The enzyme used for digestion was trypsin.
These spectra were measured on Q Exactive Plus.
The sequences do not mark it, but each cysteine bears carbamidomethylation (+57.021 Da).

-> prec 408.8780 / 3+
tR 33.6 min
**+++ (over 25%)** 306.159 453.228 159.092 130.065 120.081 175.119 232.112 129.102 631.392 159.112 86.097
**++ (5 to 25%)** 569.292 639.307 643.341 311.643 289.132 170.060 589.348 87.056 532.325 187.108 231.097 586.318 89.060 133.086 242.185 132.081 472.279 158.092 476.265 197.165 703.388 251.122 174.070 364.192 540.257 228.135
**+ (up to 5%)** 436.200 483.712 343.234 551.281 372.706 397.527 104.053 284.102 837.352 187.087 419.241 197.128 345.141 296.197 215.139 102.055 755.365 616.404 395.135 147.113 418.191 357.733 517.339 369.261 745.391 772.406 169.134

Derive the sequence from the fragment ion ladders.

The precursor's neutral mass is 1223.612 Da, given m/z 408.8780 and charge 3+.

y ladder, starting at 19.018 for water plus a proton, read from the C-terminus:
y1 175.119: +156.101 = R
y2 306.159: +131.040 = M
y3 453.228: +147.069 = F
y4 639.307: +186.079 = W
From the last y ion to the intact peptide (MH+): 585.31 = an unassigned stretch

From the N-terminus, the b series, with one proton (1.007) as its origin:
b2 242.185: +241.178 = possibly K + L/I (order not shown)
b3 343.234: +101.049 = T
b4 472.279: +129.045 = E
b5 586.318: +114.039 = N

That gives [241.178]TENWFMR; these steps do not settle the rest.

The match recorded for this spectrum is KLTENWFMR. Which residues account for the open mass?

241.178 Da is KL, whose residues add up to 241.179.
Calculated mass 1223.612 Da; observed 1223.612 Da.

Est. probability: 99%
Peak identities:
  86.097 imm. L/I
  87.056 imm. N
  102.055 imm. E
  104.053 imm. M
  120.081 imm. F
  158.092 y1-NH3
  159.092 imm. W
  175.119 y1
  197.128 internal LT-H2O
  215.139 internal LT
  231.097 internal TE
  242.185 b2
  289.132 y2-NH3
  306.159 y2
  311.643 y4-NH3++
  343.234 b3
  345.141 internal TEN
  436.200 y3-NH3
  453.228 y3
  472.279 b4
  483.712 y7-NH3++
  540.257 y8-NH3++
  569.292 b5-NH3
  586.318 b5
  639.307 y4
  755.365 b6-NH3